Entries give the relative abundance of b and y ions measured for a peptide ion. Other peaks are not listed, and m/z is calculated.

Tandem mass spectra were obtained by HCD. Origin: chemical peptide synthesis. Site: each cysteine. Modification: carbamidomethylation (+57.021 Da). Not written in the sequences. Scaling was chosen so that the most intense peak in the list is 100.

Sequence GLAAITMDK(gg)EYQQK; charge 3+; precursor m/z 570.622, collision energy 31
147.113, 21 y1 / 171.113, 100 b2 / 242.150, 57 b3 / 275.171, 20 y2 / 313.187, 22 b4
403.230, 18 y3 / 469.241, 10 y6++ / 526.754, 17 y7++ / 566.293, 42 y4 / 592.274, 27 y8++
642.798, 89 y9++ / 695.336, 37 y5 / 699.340, 42 y10++ / 734.859, 28 y11++ / 770.377, 45 y12++
937.474, 31 y6 / 1052.501, 65 y7 / 1183.541, 45 y8 / 1284.589, 44 y9

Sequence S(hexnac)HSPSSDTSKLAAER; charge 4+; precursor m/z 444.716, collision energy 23
175.119, 2 y1 / 344.211, 2 y6++ / 375.199, 3 y3 / 438.251, 17 y8++ / 444.209, 14 b11+++
446.236, 12 y4 / 495.764, 5 y9++ / 495.915, 10 y14+++ / 539.280, 9 y10++ / 559.320, 16 y5
582.796, 2 y11++ / 631.323, 54 y12++ / 674.839, 100 y13++ / 774.447, 2 y7 / 875.495, 2 y8
990.521, 3 y9

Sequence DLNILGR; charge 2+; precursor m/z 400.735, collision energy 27
175.119, 5 y1 / 229.118, 23 b2 / 232.140, 22 y2 / 343.161, 21 b3 / 345.224, 53 y3
456.245, 3 b4 / 458.309, 33 y4 / 572.352, 100 y5

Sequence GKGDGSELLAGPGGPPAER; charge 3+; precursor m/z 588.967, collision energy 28
175.119, 3 y1 / 186.124, 3 b2 / 285.156, 14 y5++ / 313.666, 2 y6++ / 358.172, 1 b4
372.680, 3 b8++ / 390.704, 100 y8++ / 419.214, 36 y9++ / 429.222, 4 b9++ / 454.733, 5 y10++
464.740, 3 b10++ / 472.251, 9 y4 / 493.251, 2 b11++ / 502.226, 2 b6 / 511.275, 2 y11++
569.304, 39 y5 / 626.326, 20 y6 / 631.268, 7 b7 / 683.347, 30 y7 / 744.352, 28 b8
780.400, 45 y8 / 837.421, 34 y9 / 857.436, 20 b9 / 908.458, 17 y10 / 928.473, 21 b10
985.495, 26 b11 / 1196.591, 2 b14

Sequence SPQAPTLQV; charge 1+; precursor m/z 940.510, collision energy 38
118.086, 2 y1 / 185.092, 32 b2 / 246.145, 49 y2 / 313.151, 100 b3 / 359.229, 20 y3
384.188, 99 b4 / 460.277, 4 y4 / 481.241, 5 b5 / 557.329, 46 y5 / 582.288, 5 b6
628.366, 6 y6 / 695.372, 3 b7

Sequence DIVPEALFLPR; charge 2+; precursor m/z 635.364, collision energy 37
175.119, 15 y1 / 229.118, 46 b2 / 272.172, 8 y2 / 385.256, 9 y3 / 471.774, 9 y8++
532.324, 20 y4 / 645.408, 11 y5 / 716.445, 39 y6 / 845.488, 24 y7 / 942.541, 100 y8
1041.609, 6 y9

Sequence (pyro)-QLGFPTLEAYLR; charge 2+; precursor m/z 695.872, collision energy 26
175.119, 3 y1 / 225.123, 2 b2 / 282.145, 2 b3 / 288.203, 2 y2 / 429.213, 10 b4
451.266, 3 y3 / 481.769, 63 y8++ / 522.303, 7 y4 / 555.303, 2 y9++ / 627.314, 2 b6
651.346, 11 y5 / 764.430, 10 y6 / 865.478, 7 y7 / 962.531, 100 y8

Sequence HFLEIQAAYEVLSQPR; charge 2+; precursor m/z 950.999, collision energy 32
175.119, 9 y1 / 272.172, 19 y2 / 285.135, 100 b2 / 398.219, 18 b3 / 487.262, 6 y4
527.261, 48 b4 / 640.345, 25 b5 / 699.415, 10 y6 / 768.404, 9 b6 / 839.441, 8 b7
910.478, 7 b8 / 991.521, 26 y8 / 1062.558, 41 y9 / 1133.595, 57 y10 / 1261.654, 88 y11
1374.738, 43 y12 / 1503.780, 42 y13 / 1616.864, 85 y14 / 1763.933, 21 y15

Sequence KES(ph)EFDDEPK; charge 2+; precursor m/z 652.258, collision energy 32
147.113, 10 y1 / 244.166, 100 y2 / 258.145, 19 b2 / 373.208, 7 y3 / 425.143, 2 b3
488.235, 18 y4 / 554.186, 1 b4 / 603.262, 99 y5 / 701.254, 3 b5 / 750.330, 13 y6
816.281, 9 b6 / 879.373, 12 y7 / 931.308, 11 b7 / 1046.371, 4 y8 / 1060.351, 13 b8
1157.403, 1 b9

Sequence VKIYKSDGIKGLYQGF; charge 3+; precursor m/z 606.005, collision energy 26
166.086, 96 y1 / 223.108, 100 y2 / 228.171, 31 b2 / 341.255, 11 b3 / 351.166, 8 y3
417.740, 6 b7++ / 502.792, 3 b9++ / 504.318, 4 b4 / 514.230, 3 y4 / 566.840, 4 b10++
595.351, 3 b11++ / 632.413, 6 b5 / 651.893, 18 b12++ / 656.848, 7 y12++ / 719.445, 8 b6
733.424, 35 b13++ / 738.380, 10 y13++ / 794.922, 44 y14++ / 797.454, 74 b14++ / 812.430, 6 y7
825.964, 54 b15++ / 834.472, 6 b7 / 858.970, 7 y15++ / 982.536, 3 y9 / 1004.578, 8 b9
1132.672, 1 b10 / 1184.595, 1 y11

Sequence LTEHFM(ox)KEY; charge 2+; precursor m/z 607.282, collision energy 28
182.081, 24 y1 / 215.139, 12 b2 / 311.124, 6 y2 / 344.182, 4 b3 / 435.694, 19 y6++
439.219, 15 y3 / 452.223, 14 b7++ / 481.241, 12 b4 / 500.216, 18 y7++ / 516.745, 100 b8++
550.740, 35 y8++ / 586.254, 15 y4 / 628.309, 18 b5 / 733.323, 21 y5 / 775.344, 23 b6
870.381, 27 y6 / 903.439, 28 b7 / 999.424, 18 y7 / 1032.482, 7 b8 / 1100.472, 9 y8

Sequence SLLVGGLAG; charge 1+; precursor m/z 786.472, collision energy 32
147.076, 7 y2 / 201.123, 49 b2 / 314.207, 100 b3 / 374.203, 4 y5 / 413.276, 12 b4
470.297, 7 b5 / 473.272, 10 y6 / 527.319, 21 b6 / 586.356, 5 y7 / 640.403, 11 b7
711.440, 5 b8

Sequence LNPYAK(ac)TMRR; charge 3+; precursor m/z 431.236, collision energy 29
175.119, 5 y1 / 228.134, 8 b2 / 367.211, 2 y5++ / 402.729, 14 y6++ / 484.261, 22 y7++
532.787, 100 y8++ / 589.809, 10 y9++ / 804.451, 1 y6

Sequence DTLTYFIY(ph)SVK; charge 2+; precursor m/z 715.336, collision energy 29
147.113, 8 y1 / 217.082, 29 b2 / 330.166, 10 b3 / 333.213, 10 y3 / 431.214, 19 b4
500.233, 6 y7++ / 576.243, 35 y4 / 689.327, 36 y5 / 836.395, 93 y6 / 999.459, 100 y7
1100.506, 90 y8 / 1213.590, 17 y9